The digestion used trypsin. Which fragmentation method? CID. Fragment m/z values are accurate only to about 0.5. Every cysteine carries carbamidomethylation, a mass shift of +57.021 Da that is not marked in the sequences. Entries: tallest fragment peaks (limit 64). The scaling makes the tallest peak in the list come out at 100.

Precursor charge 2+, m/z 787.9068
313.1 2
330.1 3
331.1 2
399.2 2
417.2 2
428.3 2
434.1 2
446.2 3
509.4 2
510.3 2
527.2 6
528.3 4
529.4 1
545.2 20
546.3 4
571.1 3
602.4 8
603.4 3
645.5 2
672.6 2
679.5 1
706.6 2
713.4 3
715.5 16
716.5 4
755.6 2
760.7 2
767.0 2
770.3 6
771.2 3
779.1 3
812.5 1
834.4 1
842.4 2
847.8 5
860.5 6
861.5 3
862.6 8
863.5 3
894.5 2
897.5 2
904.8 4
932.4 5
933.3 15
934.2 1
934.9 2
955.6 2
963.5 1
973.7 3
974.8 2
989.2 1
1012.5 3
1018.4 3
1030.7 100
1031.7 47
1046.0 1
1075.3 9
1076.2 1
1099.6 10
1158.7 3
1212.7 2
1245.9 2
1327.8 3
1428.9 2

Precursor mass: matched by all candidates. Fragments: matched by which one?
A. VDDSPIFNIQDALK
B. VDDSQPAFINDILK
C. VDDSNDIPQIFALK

B, which is VDDSQPAFINDILK. Matches among the b and y ions: 7 for A, 14 for B and 6 for C.

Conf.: firm, 99%
Peak labels: 330.1 b3, 417.2 b4, 527.2 b5-18, 545.2 b5, 546.3 b5 M+1, 602.4 y5, 603.4 y5 M+1, 713.4 b7, 715.5 y6, 716.5 y6 M+1, 779.1 precursor-18(2+), 860.5 b8, 861.5 b8 M+1, 862.6 y7, 863.5 y7 M+1, 955.6 b9-18, 973.7 b9, 974.8 b9 M+1, 1030.7 y9, 1031.7 y9 M+1, 1158.7 y10